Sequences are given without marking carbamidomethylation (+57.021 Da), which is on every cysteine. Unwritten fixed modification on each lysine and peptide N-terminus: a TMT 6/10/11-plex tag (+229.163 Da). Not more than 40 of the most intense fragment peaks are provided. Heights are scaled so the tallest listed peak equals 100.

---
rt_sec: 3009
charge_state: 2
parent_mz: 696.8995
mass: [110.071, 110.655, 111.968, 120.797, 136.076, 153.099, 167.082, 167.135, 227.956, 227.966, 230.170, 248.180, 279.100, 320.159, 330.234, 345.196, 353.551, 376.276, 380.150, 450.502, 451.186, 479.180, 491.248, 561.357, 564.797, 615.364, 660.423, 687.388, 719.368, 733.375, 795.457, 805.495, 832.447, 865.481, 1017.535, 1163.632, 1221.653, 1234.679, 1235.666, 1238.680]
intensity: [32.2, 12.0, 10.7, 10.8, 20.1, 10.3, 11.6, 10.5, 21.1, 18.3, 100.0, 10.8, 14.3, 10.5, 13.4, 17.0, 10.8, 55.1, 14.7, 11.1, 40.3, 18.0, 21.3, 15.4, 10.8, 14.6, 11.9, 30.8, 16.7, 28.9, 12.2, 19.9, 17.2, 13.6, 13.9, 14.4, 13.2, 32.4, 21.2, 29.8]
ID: TCLEVANK [95%]
PTMs: only the fixed ones
Chemical formula: C54[13C]8H107N13[15N]2O18S
Theoretical neutral mass: 1391.7848 Da
Mass error: -0.3 ppm
Annotation: y1 at 376.276, y3 at 561.357, y4 at 660.423, b2 at 491.248, b4 at 733.375, b5 at 832.447, b7 at 1017.535, cleaved tag at 230.170

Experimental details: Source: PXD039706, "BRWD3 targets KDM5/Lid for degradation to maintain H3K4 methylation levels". Taxon: Drosophila melanogaster. Sample conditions: material: embryos; time: 18-24 h after egg laying; extract: anti-HA immunoprecipitation; mixed conditions: BRWD3-HA IP and Oregon-R control IP, 3 replicates each. Digestion of the proteins employed trypsin. The spectra come from Orbitrap Fusion, and fragmentation was by HCD.